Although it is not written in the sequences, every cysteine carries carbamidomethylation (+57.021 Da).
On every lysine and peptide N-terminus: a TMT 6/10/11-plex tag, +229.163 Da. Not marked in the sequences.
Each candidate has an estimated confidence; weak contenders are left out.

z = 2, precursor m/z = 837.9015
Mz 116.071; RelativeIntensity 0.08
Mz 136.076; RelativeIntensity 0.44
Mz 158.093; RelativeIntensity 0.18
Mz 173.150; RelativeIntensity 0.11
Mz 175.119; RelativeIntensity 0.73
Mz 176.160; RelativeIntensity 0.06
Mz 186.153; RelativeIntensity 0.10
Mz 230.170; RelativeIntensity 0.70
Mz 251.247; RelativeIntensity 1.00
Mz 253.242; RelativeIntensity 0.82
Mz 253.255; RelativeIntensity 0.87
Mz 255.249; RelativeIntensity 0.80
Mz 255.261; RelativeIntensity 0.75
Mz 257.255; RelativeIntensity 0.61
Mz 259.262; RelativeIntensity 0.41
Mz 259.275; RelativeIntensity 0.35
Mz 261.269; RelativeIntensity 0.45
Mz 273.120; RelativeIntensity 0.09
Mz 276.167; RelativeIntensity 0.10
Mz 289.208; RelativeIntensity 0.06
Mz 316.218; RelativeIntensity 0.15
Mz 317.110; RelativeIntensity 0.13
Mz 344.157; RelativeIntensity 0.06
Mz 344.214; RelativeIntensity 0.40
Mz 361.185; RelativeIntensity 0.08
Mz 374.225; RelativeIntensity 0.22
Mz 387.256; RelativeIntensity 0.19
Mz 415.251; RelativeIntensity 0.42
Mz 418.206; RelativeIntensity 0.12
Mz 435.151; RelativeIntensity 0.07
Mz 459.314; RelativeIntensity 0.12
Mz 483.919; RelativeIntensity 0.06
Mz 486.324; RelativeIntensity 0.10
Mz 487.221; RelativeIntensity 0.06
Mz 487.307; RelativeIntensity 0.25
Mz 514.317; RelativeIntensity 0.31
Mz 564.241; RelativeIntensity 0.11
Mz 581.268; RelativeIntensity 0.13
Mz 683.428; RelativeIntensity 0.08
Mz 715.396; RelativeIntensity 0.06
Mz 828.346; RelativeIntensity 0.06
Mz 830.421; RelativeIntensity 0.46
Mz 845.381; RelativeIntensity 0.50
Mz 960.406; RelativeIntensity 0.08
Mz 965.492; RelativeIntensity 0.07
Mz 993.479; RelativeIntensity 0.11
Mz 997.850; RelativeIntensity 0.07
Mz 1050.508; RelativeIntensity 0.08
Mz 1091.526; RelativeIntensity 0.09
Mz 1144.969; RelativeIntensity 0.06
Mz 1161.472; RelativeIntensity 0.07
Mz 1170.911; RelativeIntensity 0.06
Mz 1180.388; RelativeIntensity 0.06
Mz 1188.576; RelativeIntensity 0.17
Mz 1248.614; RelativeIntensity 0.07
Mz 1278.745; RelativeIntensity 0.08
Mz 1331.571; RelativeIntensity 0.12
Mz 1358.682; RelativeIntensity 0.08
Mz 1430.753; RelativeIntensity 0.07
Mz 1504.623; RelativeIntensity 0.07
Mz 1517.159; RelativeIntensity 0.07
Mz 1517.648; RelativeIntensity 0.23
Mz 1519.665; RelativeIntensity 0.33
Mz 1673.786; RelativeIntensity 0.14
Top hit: NAVSNDYTYGADR, 99%
Modifications: only the fixed ones
Error: +2.2 ppm
Explained intensity: 39%
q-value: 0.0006
Protein match: Sodium/potassium-transporting ATPase subunit beta-1-interacting protein (MGAL_10B084915, A0A8B6BDA0)
Matched peaks:
Mz 116.071; RelativeIntensity 0.08; id ?
Mz 136.076; RelativeIntensity 0.44; id immonium Y
Mz 158.093; RelativeIntensity 0.18; id y1-NH3
Mz 173.150; RelativeIntensity 0.11; id ?
Mz 175.119; RelativeIntensity 0.73; id y1
Mz 176.160; RelativeIntensity 0.06; id ?
Mz 186.153; RelativeIntensity 0.10; id ?
Mz 230.170; RelativeIntensity 0.70; id tag ion
Mz 251.247; RelativeIntensity 1.00; id ?
Mz 253.242; RelativeIntensity 0.82; id ?
Mz 253.255; RelativeIntensity 0.87; id ?
Mz 255.249; RelativeIntensity 0.80; id ?
Mz 255.261; RelativeIntensity 0.75; id ?
Mz 257.255; RelativeIntensity 0.61; id ?
Mz 259.262; RelativeIntensity 0.41; id ?
Mz 259.275; RelativeIntensity 0.35; id ?
Mz 261.269; RelativeIntensity 0.45; id ?
Mz 273.120; RelativeIntensity 0.09; id y2-NH3
Mz 276.167; RelativeIntensity 0.10; id ?
Mz 289.208; RelativeIntensity 0.06; id ?
Mz 316.218; RelativeIntensity 0.15; id a1
Mz 317.110; RelativeIntensity 0.13; id int. SND
Mz 344.157; RelativeIntensity 0.06; id y3-NH3
Mz 344.214; RelativeIntensity 0.40; id b1
Mz 361.185; RelativeIntensity 0.08; id y3
Mz 374.225; RelativeIntensity 0.22; id ?
Mz 387.256; RelativeIntensity 0.19; id a2
Mz 415.251; RelativeIntensity 0.42; id b2
Mz 418.206; RelativeIntensity 0.12; id y4
Mz 435.151; RelativeIntensity 0.07; id ?
Mz 459.314; RelativeIntensity 0.12; id ?
Mz 483.919; RelativeIntensity 0.06; id ?
Mz 486.324; RelativeIntensity 0.10; id a3
Mz 487.221; RelativeIntensity 0.06; id ?
Mz 487.307; RelativeIntensity 0.25; id ?
Mz 514.317; RelativeIntensity 0.31; id b3
Mz 564.241; RelativeIntensity 0.11; id y5-NH3
Mz 581.268; RelativeIntensity 0.13; id y5
Mz 683.428; RelativeIntensity 0.08; id ?
Mz 715.396; RelativeIntensity 0.06; id b5
Mz 828.346; RelativeIntensity 0.06; id y7-NH3
Mz 830.421; RelativeIntensity 0.46; id b6
Mz 845.381; RelativeIntensity 0.50; id y7
Mz 960.406; RelativeIntensity 0.08; id y8
Mz 965.492; RelativeIntensity 0.07; id a7
Mz 993.479; RelativeIntensity 0.11; id b7
Mz 997.850; RelativeIntensity 0.07; id ?
Mz 1050.508; RelativeIntensity 0.08; id ?
Mz 1091.526; RelativeIntensity 0.09; id ?
Mz 1144.969; RelativeIntensity 0.06; id ?
Mz 1161.472; RelativeIntensity 0.07; id y10
Mz 1170.911; RelativeIntensity 0.06; id ?
Mz 1180.388; RelativeIntensity 0.06; id ?
Mz 1188.576; RelativeIntensity 0.17; id ?
Mz 1248.614; RelativeIntensity 0.07; id ?
Mz 1278.745; RelativeIntensity 0.08; id ?
Mz 1331.571; RelativeIntensity 0.12; id y12
Mz 1358.682; RelativeIntensity 0.08; id ?
Mz 1430.753; RelativeIntensity 0.07; id ?
Mz 1504.623; RelativeIntensity 0.07; id ?
Mz 1517.159; RelativeIntensity 0.07; id ?
Mz 1517.648; RelativeIntensity 0.23; id ?
Mz 1519.665; RelativeIntensity 0.33; id ?
Mz 1673.786; RelativeIntensity 0.14; id ?

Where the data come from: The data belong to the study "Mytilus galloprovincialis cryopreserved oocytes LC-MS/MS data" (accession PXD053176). The sample is from Mytilus galloprovincialis. Proteolysis was carried out with trypsin. Run on LTQ Orbitrap Elite.